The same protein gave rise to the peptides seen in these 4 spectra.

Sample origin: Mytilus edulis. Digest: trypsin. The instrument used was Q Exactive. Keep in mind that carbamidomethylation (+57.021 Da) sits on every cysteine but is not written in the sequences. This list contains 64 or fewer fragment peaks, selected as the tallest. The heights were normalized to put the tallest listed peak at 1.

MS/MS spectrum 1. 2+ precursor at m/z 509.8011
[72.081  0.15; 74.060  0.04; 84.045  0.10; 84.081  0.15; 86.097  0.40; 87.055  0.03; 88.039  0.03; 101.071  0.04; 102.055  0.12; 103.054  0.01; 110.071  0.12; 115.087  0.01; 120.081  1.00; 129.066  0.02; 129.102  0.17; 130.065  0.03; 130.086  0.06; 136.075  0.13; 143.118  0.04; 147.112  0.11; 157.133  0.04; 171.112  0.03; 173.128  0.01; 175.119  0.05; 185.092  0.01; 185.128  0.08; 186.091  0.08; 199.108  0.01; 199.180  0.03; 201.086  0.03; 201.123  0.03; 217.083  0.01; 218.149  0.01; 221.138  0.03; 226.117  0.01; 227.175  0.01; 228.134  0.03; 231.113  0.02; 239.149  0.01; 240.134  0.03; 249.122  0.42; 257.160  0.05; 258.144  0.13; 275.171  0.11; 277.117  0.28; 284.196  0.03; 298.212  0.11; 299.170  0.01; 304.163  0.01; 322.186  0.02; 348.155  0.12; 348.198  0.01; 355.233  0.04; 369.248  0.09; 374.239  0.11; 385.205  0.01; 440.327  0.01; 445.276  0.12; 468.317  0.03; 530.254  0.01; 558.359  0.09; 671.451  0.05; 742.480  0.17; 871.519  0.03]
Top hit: FEALIAVQK (confidence 99%)
Identified fragments: y1 +K 147.112; y2 +Q 275.171; y3 +V 374.239; y4 +A 445.276; y5 +I 558.359; y7 +AL 742.480; y8 +E 871.519; b2 +FE 277.117; b3 +A 348.155; y1-H2O 129.102; y1-NH3 130.086; y2-H2O 257.160; y2-NH3 258.144; a2 249.122; int. AV-CO 143.118; int. AL-CO 157.133; int. AV 171.112; int. AL 185.128; int. LI-CO 199.180; int. EA 201.086; int. LI 227.175; int. VQ 228.134; int. IAV 284.196; int. ALI 298.212; int. AVQ 299.170; int. ALIA 369.248; imm(V) 72.081; imm(E-H2O) 84.045; imm(K-NH3) 84.081; imm(L/I) 86.097; imm(Q) 101.071; imm(E) 102.055; imm(F) 120.081

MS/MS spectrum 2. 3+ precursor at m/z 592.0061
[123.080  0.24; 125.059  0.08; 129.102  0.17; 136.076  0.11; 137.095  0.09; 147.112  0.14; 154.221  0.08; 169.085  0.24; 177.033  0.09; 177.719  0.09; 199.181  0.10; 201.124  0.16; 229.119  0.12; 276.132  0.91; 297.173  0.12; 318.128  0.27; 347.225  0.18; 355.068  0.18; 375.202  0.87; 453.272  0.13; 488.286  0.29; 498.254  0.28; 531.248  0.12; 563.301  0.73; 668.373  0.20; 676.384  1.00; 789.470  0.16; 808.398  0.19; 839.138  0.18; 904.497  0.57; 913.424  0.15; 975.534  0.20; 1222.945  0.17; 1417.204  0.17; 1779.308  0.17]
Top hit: FQVIPTLADILSETVK (confidence 99%)
Identified fragments: y1 +K 147.112; y3 +TV 347.225; y5 +SE 563.301; y6 +L 676.384; y7 +I 789.470; y8 +D 904.497; y9 +A 975.534; b2 +FQ 276.132; b3 +V 375.202; b4 +I 488.286; y1-H2O 129.102; b6-H2O 668.373; int. LS 201.124; int. DI 229.119; int. SET 318.128; int. PTLAD 498.254

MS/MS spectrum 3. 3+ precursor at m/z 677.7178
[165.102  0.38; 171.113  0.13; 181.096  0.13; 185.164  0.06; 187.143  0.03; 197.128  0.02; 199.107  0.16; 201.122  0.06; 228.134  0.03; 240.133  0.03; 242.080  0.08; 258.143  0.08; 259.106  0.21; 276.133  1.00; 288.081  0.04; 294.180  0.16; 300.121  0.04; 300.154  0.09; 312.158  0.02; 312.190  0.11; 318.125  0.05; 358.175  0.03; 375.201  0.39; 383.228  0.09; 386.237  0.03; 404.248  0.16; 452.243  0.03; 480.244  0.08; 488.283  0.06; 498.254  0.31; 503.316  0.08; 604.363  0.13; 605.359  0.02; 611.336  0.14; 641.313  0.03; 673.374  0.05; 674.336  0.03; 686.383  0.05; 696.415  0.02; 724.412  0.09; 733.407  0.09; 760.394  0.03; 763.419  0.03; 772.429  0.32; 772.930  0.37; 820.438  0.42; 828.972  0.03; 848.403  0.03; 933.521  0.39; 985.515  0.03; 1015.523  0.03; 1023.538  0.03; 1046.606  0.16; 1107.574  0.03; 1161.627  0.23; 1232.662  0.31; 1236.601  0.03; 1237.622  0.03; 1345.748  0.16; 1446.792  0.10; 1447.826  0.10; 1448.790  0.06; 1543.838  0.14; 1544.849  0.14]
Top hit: FQVIPTLADILSETVKEK (confidence 99%)
Identified fragments: y3 +KEK 404.248; y4 +V 503.316; y5 +T 604.363; y6 +E 733.407; y7 +S 820.438; y8 +L 933.521; y9 +I 1046.606; y10 +D 1161.627; y11 +A 1232.662; y12 +L 1345.748; y12++ 673.374; y13 +T 1446.792; y14 +P 1543.838; y14++ 772.429; y15++ +I 828.972; b2 +FQ 276.133; b3 +V 375.201; b4 +I 488.283; b6 +PT 686.383; y2-H2O 258.143; y3-H2O 386.237; y14-H2O++ 763.419; b2-NH3 259.106; b3-NH3 358.175; int. PT-CO 171.113; int. PT-H2O 181.096; int. PT 199.107; int. LS 201.122; int. QV 228.134; int. IPT-H2O 294.180; int. LAD 300.154; int. IPT 312.190; int. SET 318.125; int. PTLA 383.228; int. PTLAD 498.254; int. PTLADI 611.336; y14++ M+1 772.930; y14 M+1 1544.849

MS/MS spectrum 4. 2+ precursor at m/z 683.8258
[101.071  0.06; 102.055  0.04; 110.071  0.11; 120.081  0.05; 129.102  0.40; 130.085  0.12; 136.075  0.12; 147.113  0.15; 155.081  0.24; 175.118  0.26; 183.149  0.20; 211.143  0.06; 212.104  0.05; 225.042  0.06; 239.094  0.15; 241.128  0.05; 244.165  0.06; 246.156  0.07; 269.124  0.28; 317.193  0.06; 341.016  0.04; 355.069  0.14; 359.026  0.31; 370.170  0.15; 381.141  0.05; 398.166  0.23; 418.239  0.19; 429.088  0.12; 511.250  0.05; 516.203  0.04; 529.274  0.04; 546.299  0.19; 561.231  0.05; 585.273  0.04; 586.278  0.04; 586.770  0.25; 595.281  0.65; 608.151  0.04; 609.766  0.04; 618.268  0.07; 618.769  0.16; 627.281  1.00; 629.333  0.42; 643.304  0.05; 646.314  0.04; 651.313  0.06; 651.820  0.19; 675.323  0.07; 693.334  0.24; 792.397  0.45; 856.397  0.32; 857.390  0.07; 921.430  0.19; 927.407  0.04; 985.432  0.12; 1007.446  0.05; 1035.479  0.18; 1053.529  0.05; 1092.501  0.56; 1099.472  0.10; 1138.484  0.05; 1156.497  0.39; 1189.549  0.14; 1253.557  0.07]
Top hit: LPGNEYM[+15.9949]QTAAR (confidence 99%)
Identified fragments: y1 +R 175.118; y2 +A 246.156; y3 +A 317.193; y4 +T 418.239; y5 +Q 546.299; y6 +M[+15.9949] 693.334; y7 +Y 856.397; y8 +E 985.432; y9 +N 1099.472; y10 +G 1156.497; y11 +P 1253.557; y11++ 627.281; b2 +LP 211.143; b5 +GNE 511.250; y5-NH3 529.274; y6-CH4SO 629.333; y7-CH4SO 792.397; y9-CH4SO 1035.479; y10-CH4SO 1092.501; y10-H2O 1138.484; y11-CH4SO 1189.549; y11-CH4SO++ 595.281; y11-NH3++ 618.769; a2 183.149; p-CH4SO++ 651.820; int. PGN 269.124; int. PGNE 398.166; int. PGNEY 561.231; imm(Q) 101.071; imm(E) 102.055; imm(Y) 136.075

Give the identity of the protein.
V-type proton ATPase subunit H (MEDL_20398, A0A8S3RBV9).

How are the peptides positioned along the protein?
LPGNEYMQTAAR (167-178), FQVIPTLADILSETVK (239-254), FQVIPTLADILSETVKEK (239-256), FEALIAVQK (426-434).

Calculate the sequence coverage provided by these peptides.
8% of the protein: 39 of 464 residues.